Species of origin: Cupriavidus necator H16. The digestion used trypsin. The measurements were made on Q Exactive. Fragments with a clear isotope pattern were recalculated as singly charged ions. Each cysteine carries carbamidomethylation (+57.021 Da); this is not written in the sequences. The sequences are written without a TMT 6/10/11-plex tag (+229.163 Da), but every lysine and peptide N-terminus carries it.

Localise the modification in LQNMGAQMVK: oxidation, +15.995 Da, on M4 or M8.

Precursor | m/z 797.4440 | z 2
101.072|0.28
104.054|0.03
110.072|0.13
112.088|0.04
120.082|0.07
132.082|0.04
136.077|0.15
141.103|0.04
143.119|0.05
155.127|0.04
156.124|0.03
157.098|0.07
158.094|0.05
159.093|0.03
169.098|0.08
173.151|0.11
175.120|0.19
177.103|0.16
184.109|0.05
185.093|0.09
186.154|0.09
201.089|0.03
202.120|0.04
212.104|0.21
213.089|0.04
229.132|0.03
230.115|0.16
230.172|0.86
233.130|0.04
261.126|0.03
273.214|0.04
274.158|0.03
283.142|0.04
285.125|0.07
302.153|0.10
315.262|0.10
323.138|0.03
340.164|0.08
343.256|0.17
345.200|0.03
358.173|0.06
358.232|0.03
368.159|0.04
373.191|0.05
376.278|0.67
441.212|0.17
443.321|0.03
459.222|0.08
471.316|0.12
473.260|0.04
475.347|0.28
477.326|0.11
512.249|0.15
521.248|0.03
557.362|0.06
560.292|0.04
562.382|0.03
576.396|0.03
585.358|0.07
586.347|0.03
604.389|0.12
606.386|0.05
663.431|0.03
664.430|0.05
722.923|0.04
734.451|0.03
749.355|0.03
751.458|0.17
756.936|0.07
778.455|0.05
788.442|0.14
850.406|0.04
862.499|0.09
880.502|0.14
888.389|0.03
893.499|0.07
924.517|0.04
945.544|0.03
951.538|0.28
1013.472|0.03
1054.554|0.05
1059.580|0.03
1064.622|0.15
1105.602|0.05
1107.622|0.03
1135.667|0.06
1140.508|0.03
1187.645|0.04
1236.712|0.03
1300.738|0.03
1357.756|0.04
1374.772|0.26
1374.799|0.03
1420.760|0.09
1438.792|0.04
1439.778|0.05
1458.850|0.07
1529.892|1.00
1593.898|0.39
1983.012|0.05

Take y3 at 606.386, y4 at 734.451 and y6 at 862.499: this evidence fits M4 and not M8. Result: site M4, LQNM(+15.99)GAQMVK.

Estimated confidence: 0.99
Matched peaks: 101.072 = imm. Q, 104.054 = imm. M, 230.172 = tag ion, 315.262 = a1, 343.256 = b1, 376.278 = y1, 443.321 = a2, 471.316 = b2, 475.347 = y2, 557.362 = a3, 585.358 = b3, 606.386 = y3, 734.451 = y4, 788.442 = prec-H2O^2, 862.499 = y6, 924.517 = b7-CH4SO, 945.544 = y7-CH4SO, 1187.645 = y9-CH4SO, 1593.898 = prec